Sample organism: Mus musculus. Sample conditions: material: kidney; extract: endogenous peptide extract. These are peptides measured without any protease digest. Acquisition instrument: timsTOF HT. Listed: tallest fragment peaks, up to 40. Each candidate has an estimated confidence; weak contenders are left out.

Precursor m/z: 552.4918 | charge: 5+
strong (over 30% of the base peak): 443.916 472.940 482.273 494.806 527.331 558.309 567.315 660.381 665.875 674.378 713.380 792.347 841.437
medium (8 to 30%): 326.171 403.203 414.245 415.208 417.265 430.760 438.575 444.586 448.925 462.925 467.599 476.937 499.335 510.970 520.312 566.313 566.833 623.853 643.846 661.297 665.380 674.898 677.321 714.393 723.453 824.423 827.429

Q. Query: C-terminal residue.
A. Residue: phenylalanine (F).

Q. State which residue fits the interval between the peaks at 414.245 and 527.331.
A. That is a gap of 113.086, so it matches leucine or isoleucine (L/I) (residue mass 113.084).

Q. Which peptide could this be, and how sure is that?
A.
1. REKLPVHKSGNTPLDMNQFRMLF (0.99)

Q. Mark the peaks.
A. 566.313 [y4], 713.380 [y5], 841.437 [y6], 414.245 [b3], 527.331 [b4], 723.453 [b6], 430.760 [b7 2+], 494.806 [b8 2+], 566.833 [b10 2+], 623.853 [b11 2+], 674.378 [b12 2+], 482.273 [b13 3+], 558.309 [b15 3+], 827.429 [b21 3+], 824.423 [y6-NH3], 665.380 [b12-H2O 2+], 714.393 [b13-NH3 2+], 499.335 [a4], 326.171 [internal PLD]

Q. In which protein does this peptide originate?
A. Peroxisomal carnitine O-octanoyltransferase (Crot, Q9DC50), residues 141 to 163.